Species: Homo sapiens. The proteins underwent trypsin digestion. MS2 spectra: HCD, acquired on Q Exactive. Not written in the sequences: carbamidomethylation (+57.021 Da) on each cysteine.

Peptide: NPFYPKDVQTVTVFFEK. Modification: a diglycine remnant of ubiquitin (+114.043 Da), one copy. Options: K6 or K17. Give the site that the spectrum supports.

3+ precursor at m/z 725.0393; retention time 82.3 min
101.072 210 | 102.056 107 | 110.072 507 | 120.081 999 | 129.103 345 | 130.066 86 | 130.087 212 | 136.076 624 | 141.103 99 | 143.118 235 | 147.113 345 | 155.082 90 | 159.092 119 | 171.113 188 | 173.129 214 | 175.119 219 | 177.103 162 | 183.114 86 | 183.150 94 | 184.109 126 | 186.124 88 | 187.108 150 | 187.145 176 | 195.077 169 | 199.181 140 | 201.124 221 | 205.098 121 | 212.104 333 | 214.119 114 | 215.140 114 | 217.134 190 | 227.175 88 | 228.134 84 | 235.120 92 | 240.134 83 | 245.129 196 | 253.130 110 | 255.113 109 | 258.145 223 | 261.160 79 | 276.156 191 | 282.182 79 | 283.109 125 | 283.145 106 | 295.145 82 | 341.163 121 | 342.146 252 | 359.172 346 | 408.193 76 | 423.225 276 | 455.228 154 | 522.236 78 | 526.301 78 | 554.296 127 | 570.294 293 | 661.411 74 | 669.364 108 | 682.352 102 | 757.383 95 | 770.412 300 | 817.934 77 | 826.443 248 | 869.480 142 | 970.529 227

When tested against y_1 at 147.113, y_4 at 570.294 and y_6 at 770.412, the placement at K6 holds and the placement at K17 does not. With the modification at K6, the peptide reads NPFYPK(gg)DVQTVTVFFEK.

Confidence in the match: 99%
Matched peaks: {"Imm-Q": 101.072, "Imm-E": 102.056, "Imm-F": 120.081, "y_1-H2O": 129.103, "y_1-NH3": 130.087, "Imm-Y": 136.076, "y_1": 147.113, "internal TV-CO": 173.129, "internal TV-H2O": 183.114, "a_2": 184.109, "b_2-NH3": 195.077, "internal TV": 201.124, "b_2": 212.104, "internal PF-CO": 217.134, "internal VQ": 228.134, "internal PF": 245.129, "y_2-H2O": 258.145, "y_2": 276.156, "internal FF": 295.145, "b_3-H2O": 341.163, "b_3-NH3": 342.146, "b_3": 359.172, "internal PFY": 408.193, "y_3": 423.225, "internal PK(gg)D": 455.228, "b_4": 522.236, "internal PK(gg)DV": 554.296, "y_4": 570.294, "y_5": 669.364, "internal PK(gg)DVQ": 682.352, "y_6": 770.412, "y_13-NH3^2": 817.934, "y_13^2": 826.443, "y_7": 869.480, "y_8": 970.529}